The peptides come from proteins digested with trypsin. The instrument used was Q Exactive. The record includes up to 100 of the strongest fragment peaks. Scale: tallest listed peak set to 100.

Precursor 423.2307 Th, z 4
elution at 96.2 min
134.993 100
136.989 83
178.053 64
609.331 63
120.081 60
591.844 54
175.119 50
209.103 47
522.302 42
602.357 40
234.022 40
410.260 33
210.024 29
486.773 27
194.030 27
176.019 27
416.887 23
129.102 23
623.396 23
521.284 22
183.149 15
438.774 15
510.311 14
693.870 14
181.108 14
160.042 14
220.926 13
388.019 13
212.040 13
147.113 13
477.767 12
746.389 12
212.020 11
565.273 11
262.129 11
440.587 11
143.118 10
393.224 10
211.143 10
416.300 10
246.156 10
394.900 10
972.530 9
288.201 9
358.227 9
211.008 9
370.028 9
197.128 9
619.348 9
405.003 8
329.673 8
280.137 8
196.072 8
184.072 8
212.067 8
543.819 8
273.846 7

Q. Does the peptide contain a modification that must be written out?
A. None.

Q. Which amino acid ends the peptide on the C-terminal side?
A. R, arginine.

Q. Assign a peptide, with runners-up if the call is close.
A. NNAAHPIEQIGEKLR
Assignment confidence: almost certain

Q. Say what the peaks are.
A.
* 175.119 = y1
* 212.067 = b2-NH3
* 288.201 = y2
* 358.227 = y6++
* 394.900 = y10+++
* 416.300 = y3
* 440.587 = y11+++
* 477.767 = y8-H2O++
* 486.773 = y8++
* 591.844 = y10++
* 602.357 = y5
* 972.530 = y8

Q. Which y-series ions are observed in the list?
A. y1, y2, y3, y5, y6, y8, y10 and y11.

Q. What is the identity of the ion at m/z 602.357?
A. You are looking at y5 at m/z 602.357, which corresponds to the last 5 residues (GEKLR), charge 1+.

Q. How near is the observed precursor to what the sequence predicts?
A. The theoretical m/z is 423.2312, which gives an error of -1.3 ppm.